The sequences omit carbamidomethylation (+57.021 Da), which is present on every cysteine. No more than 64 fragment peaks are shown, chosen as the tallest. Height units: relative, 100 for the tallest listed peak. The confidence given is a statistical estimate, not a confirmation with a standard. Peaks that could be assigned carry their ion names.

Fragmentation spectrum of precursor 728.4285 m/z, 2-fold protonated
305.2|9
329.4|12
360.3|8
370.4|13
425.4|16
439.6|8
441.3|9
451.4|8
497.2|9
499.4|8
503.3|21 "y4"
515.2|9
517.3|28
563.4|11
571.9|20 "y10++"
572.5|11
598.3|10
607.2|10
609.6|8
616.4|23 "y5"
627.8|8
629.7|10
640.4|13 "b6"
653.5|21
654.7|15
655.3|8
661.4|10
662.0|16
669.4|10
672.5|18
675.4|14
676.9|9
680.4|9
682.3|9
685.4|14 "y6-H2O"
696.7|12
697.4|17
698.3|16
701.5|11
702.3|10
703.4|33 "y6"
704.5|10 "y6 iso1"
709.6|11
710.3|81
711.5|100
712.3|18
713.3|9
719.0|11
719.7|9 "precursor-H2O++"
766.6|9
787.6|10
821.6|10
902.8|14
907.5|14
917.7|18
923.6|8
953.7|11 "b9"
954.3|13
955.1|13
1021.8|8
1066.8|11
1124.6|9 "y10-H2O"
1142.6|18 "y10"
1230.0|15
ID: LISPQTLSIKNNK [confident, 99%]
Modified residues: none; Precursor mass error: -2.2 ppm

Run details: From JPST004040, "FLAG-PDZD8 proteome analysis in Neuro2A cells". The biological source of the sample is Mus musculus. Experimental condition: strain: Neuro2A; material: cells; extract: anti-FLAG immunoprecipitate, SDS-PAGE gel. The proteins underwent trypsin digestion. Instrument used: LTQ Orbitrap. MS2 resolution: low (0.5 m/z tolerance).